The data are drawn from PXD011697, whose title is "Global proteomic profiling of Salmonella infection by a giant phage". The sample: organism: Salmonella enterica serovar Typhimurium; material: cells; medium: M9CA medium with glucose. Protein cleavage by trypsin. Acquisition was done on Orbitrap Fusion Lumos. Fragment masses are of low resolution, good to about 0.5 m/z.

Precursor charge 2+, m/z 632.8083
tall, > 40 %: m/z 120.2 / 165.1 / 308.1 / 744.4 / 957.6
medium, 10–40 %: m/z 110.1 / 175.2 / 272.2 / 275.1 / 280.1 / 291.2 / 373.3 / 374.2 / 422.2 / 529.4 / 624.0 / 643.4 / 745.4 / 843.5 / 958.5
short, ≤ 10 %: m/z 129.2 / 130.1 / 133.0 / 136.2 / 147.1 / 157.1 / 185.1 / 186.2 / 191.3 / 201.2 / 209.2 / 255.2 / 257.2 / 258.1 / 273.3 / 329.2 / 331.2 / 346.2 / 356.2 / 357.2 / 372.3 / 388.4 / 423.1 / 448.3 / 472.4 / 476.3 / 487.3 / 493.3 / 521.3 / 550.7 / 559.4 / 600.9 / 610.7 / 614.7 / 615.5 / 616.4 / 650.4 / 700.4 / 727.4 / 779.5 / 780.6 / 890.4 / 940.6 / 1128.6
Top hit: FC[Carbamidomethyl]NVTNGVTPR
Match confidence: firm, 99%
Competing matches: none in contention
Modified residues: carbamidomethylation on C2
Intensity explained: 59%
Cleavages seen: 10 of 10
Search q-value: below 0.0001
Assignments:
y1-H2O	157.1
y1	175.2
y2-NH3	255.2
y2	272.2
a2	280.1
b2	308.1
y3-NH3	356.2
y3	373.3
b3	422.2
b3+i	423.1
y4	472.4
a4	493.3
b4	521.3
y5	529.4
y10(2+)	559.4
p-H2O(2+)	624.0
y6	643.4
y7-NH3	727.4
y7	744.4
y7+i	745.4
y8	843.5
y9-NH3	940.6
y9	957.6
y9+i	958.5